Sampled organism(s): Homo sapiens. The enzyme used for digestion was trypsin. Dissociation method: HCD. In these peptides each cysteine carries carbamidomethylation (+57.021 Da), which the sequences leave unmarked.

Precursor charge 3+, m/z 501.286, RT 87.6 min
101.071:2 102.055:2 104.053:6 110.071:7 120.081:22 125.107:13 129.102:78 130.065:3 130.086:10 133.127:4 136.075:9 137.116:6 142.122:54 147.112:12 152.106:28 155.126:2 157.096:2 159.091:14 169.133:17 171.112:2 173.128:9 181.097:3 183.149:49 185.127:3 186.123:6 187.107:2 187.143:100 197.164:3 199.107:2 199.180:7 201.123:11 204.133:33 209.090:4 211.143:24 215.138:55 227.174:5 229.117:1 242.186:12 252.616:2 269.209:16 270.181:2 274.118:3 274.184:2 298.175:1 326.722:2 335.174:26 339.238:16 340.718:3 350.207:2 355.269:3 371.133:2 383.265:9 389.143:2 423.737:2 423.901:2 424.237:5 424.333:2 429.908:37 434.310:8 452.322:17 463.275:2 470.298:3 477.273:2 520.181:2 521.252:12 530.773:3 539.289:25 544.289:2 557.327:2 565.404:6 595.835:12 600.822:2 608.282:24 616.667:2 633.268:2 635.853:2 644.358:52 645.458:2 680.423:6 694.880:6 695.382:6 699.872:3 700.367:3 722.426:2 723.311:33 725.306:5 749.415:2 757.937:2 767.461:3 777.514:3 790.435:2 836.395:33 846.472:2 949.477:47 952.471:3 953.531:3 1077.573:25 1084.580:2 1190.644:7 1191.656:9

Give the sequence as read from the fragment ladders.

Precursor m/z = 501.286, charge = 3+, neutral mass = 1500.836 Da.

Here is the y series, read from the C-terminus and starting from water plus a proton (19.018):
y1 147.112: +128.094 = K
y2 204.133: +57.021 = G
y3 335.174: +131.041 = M
y4 521.252: +186.078 = W
y5 608.282: +87.030 = S
y6 723.311: +115.029 = D
y7 836.395: +113.084 = L/I
y8 949.477: +113.082 = L/I
y9 1077.573: +128.096 = K
End of the y ladder to MH+: 424.27 = a gap that this step does not resolve

Sequence with mass gaps: [424.27 Da]KLLDSWMGK. L is written for L/I.

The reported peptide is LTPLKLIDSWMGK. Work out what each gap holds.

LTPL weighs 424.269, for the gap of 424.27.
Total: 1500.837 Da calculated, 1500.836 Da from the precursor.

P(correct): 0.99
Annotation: 147.112 [y1], 204.133 [y2], 335.174 [y3], 521.252 [y4], 608.282 [y5], 723.311 [y6], 836.395 [y7], 949.477 [y8], 1077.573 [y9], 539.289 [y9 2+], 595.835 [y10 2+], 644.358 [y11 2+], 429.908 [y11 3+], 694.880 [y12 2+], 215.138 [b2], 129.102 [y1-H2O], 130.086 [y1-NH3], 186.123 [y2-H2O], 187.107 [y2-NH3], 252.616 [y4-NH3 2+], 530.773 [y9-NH3 2+], 187.143 [a2], 171.112 [int. TP-CO], 181.097 [int. TP-H2O], 183.149 [int. PL-CO], 199.107 [int. TP], 199.180 [int. LI-CO], 201.123 [int. ID-CO], 211.143 [int. PL], 227.174 [int. LI], 229.117 [int. ID], 242.186 [int. LK], 274.118 [int. SW], 339.238 [int. PLK], 355.269 [int. LKL], 371.133 [int. DSW-H2O], 389.143 [int. DSW], 452.322 [int. PLKL], 470.298 [int. KLID], 520.181 [int. DSWM], 565.404 [int. PLKLI], 104.053 [imm M], 159.091 [imm W], 695.382 [y12 2+ isotope]